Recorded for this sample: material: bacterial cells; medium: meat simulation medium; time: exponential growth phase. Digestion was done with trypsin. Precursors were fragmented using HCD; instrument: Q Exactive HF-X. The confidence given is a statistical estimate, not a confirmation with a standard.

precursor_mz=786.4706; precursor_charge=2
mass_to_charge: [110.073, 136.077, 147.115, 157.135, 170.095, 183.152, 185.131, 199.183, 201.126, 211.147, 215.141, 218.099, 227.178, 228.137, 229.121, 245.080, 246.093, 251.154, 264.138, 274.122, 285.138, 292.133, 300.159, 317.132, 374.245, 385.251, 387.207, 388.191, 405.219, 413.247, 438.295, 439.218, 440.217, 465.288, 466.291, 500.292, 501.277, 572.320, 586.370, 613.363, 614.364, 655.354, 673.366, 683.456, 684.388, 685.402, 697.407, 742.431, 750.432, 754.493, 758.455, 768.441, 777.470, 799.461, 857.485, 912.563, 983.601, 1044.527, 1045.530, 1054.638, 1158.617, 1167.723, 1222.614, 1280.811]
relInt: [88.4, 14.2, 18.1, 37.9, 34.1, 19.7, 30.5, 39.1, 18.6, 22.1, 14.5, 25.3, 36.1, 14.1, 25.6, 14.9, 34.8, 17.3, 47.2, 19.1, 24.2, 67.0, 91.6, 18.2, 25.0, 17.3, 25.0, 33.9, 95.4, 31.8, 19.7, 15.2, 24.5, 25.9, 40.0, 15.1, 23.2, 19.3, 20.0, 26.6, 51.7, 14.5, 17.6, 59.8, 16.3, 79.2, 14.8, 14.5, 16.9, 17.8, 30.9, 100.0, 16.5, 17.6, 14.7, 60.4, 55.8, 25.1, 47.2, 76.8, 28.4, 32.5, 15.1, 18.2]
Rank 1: QYLIAAGTAPLVNLK 99%
Modified residues: none
Theoretical neutral mass: 1570.9083 Da
Precursor error: +11.7 ppm
Bond coverage: 9 of 14
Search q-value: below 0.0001
Precursor neutral mass: 1570.927 Da
Fragment assignments: y1 = 147.115 | y3 = 374.245 | y6 = 683.456 | y7 = 754.493 | y9 = 912.563 | y10 = 983.601 | y11 = 1054.638 | y12 = 1167.723 | y13 = 1280.811 | b2 = 292.133 | b3 = 405.219 | b2-H2O = 274.122 | b3-H2O = 387.207 | b3-NH3 = 388.191 | b4-H2O = 500.292 | b4-NH3 = 501.277 | b5-NH3 = 572.320 | a2 = 264.138 | parent-H2O^2+ = 777.470 | imm Y = 136.077
Another precursor seems to contribute: AIDLLDMTAAHLSAK, 2+, precursor 785.43. Ions: b2 = 185.131 | b3 = 300.159 | b4 = 413.247 | y7 = 697.407 | y10 = 1044.527